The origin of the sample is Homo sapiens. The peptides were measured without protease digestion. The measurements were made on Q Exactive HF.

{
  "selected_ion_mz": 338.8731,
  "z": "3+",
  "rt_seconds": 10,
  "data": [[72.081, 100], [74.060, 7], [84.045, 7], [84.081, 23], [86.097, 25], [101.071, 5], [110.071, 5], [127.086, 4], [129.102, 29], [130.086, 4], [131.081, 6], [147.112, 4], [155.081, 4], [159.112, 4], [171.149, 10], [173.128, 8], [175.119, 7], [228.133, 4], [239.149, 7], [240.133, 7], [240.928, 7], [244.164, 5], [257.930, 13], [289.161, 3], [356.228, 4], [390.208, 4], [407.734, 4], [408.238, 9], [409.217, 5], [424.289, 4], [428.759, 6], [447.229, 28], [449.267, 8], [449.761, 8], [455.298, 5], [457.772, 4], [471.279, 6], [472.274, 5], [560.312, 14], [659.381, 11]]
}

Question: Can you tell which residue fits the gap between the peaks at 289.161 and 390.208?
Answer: The step is 101.047; threonine (T) has residue mass 101.048 and matches it.

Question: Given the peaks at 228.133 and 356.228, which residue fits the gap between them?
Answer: It works out to 128.095, which fits lysine (K) (residue mass 128.095).

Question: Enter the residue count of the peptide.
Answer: Length: 9 residues.

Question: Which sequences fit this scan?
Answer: VQKVIGTNR
How sure: confident

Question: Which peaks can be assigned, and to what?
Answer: {"72.081": "imm(V)", "74.060": "imm(T)", "84.045": "imm(Q-NH3)", "84.081": "imm(K-NH3)", "86.097": "imm(L/I)", "101.071": "imm(Q)", "175.119": "y1", "228.133": "b2", "289.161": "y2", "356.228": "b3", "390.208": "y3", "447.229": "y4", "449.267": "y8-H2O^2", "449.761": "y8-NH3^2", "455.298": "b4", "560.312": "y5", "659.381": "y6"}

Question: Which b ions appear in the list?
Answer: b2, b3 and b4.